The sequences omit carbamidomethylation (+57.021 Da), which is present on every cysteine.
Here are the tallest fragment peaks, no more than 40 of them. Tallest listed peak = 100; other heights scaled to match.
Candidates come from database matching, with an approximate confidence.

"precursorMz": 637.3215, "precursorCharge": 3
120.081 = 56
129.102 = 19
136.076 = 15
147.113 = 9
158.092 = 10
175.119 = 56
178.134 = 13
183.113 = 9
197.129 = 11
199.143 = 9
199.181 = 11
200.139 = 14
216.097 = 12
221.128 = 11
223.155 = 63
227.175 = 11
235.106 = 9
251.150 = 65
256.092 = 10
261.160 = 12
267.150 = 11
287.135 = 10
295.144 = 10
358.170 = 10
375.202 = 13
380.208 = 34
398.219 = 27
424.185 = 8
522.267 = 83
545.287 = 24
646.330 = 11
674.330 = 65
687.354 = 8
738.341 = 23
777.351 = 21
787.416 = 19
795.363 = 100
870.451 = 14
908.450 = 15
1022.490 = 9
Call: HIFFELTNIGTDFAER
ID confidence: very strong, 99%
Not ruled out: none in contention
Monoisotopic mass: 1908.9370 Da; Precursor error: +3.0 ppm; Matched intensity: 82%; Bonds covered: 12 of 15; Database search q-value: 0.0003; Neutral mass: 1908.943 Da
Ions assigned:
| m/z | ion |
|---|---|
| 175.119 | y1 |
| 375.202 | y3 |
| 522.267 | y4 |
| 738.341 | y6 |
| 795.363 | y7 |
| 908.450 | y8 |
| 1022.490 | y9 |
| 251.150 | b2 |
| 398.219 | b3 |
| 545.287 | b4 |
| 674.330 | b5 |
| 787.416 | b6 |
| 158.092 | y1-17 |
| 287.135 | y2-17 |
| 358.170 | y3-17 |
| 777.351 | y7-18 |
| 380.208 | b3-18 |
| 870.451 | b7-18 |
| 223.155 | a2 |
| 216.097 | TN internal |
| 261.160 | IF internal |
| 267.150 | FF-28 internal |
| 295.144 | FF internal |
| 424.185 | FFE internal |
| 120.081 | immonium F |

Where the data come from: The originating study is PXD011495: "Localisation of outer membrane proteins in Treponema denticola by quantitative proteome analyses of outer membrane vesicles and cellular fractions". The sample comes from Treponema denticola ATCC 35405. The sample: strain: ATCC 35405. Proteins were proteolysed with trypsin. Measured on Q Exactive (HCD).